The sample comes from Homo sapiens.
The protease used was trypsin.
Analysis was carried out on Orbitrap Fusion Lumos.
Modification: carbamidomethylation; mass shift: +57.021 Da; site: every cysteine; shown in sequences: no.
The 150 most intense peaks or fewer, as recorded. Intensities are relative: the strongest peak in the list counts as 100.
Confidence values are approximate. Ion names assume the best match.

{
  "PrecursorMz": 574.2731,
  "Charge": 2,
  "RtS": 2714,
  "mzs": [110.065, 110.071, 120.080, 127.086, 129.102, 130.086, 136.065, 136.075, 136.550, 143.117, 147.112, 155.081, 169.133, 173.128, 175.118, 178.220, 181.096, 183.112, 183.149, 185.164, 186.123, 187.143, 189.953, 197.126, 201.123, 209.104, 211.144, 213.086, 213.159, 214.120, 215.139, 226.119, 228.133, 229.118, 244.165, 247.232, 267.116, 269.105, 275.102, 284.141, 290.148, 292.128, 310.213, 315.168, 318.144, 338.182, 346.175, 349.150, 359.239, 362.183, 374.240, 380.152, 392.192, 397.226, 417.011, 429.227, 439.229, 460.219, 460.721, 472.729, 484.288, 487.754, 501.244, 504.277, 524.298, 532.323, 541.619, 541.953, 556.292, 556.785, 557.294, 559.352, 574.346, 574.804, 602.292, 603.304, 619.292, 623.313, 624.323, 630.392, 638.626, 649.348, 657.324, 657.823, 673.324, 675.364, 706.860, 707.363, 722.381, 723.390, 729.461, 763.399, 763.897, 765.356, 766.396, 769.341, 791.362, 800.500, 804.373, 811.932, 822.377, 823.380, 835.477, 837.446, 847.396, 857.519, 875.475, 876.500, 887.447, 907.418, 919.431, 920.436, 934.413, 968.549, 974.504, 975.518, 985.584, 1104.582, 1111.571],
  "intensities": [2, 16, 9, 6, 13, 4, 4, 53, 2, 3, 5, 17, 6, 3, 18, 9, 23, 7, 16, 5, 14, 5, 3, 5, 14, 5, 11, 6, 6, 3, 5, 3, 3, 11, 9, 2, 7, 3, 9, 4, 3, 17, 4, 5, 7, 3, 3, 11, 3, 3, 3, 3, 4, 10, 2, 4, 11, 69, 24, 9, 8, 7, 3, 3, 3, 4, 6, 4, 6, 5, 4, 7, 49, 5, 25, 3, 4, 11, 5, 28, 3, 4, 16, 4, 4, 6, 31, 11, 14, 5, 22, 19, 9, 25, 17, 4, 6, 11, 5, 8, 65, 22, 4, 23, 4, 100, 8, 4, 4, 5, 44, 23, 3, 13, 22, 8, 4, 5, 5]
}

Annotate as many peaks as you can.
136.08 (immonium Y) | 175.12 (y1) | 201.12 (a2) | 229.12 (b2) | 318.14 (PGY internal) | 338.18 (y2) | 439.23 (y3) | 460.22 (y7^2+) | 460.72 (y7^2+ isotope) | 602.29 (y4) | 765.36 (y5) | 804.37 (y6-H2O) | 822.38 (y6) | 823.38 (y6 isotope) | 919.43 (y7) | 920.44 (y7 isotope)

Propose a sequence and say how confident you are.
LDPGYYTYR, secure

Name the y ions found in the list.
y1, y2, y3, y4, y5, y6 and y7.